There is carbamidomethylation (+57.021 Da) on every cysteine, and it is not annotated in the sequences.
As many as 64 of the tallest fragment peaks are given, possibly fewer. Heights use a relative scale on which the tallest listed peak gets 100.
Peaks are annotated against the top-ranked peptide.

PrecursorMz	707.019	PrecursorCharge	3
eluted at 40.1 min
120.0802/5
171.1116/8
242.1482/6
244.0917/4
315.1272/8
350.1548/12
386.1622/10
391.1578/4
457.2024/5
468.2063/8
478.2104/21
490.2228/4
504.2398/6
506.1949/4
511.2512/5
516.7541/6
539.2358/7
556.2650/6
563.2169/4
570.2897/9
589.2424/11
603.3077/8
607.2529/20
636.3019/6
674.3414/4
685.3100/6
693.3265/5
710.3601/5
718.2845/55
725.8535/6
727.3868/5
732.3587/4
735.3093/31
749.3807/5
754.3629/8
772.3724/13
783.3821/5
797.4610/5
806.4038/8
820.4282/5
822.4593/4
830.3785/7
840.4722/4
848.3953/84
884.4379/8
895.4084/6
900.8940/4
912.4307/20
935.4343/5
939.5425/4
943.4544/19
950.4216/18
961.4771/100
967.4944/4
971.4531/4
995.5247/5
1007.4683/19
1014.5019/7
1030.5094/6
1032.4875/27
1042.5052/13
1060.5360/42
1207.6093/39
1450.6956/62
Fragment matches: 350.1548: y3 +HGH; 478.2104: y5 +GA; 607.2529: y6 +E; 735.3093: y7 +Q; 848.3953: y8 +I; 961.4771: y9 +L; 1060.5360: y10 +V; 1207.6093: y11 +F; 1450.6956: y14 +GGE; 725.8535: y14^2+; 171.1116: b2 +VA; 242.1482: b3 +A; 556.2650: b6 +ENA; 912.4307: b10; 589.2424: y6-H2O; 718.2845: y7-NH3; 830.3785: y8-H2O; 943.4544: y9-H2O; 468.2063: b5-NH3; 539.2358: b6-NH3; 895.4084: b10-NH3; 884.4379: a10; 244.0917: internal-EN; 315.1272: internal-AEN; 386.1622: internal-AAEN; 391.1578: internal-GGEF; 120.0802: immonium F
Top hit: VAAENALGGEFVLIQEGAHGH, probability 0.99
Formula: C93H143N27O30
Theoretical neutral mass: 2118.0494 Da
Intensity explained: 70%
Backbone bonds with an ion: 12 of 20
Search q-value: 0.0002
Residues whose order the peaks leave open: V1-A2, E4-A6, G8-E10, G17-A18, H19-H21

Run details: Species sampled: Polytomella sp. SAG 198.80. Recorded for this sample: strain: SAG 198.80; material: cells; medium: HAP medium with acetate (1 gC/L); time: exponential growth phase. The digesting enzyme was trypsin. Instrument of acquisition: Q Exactive HF.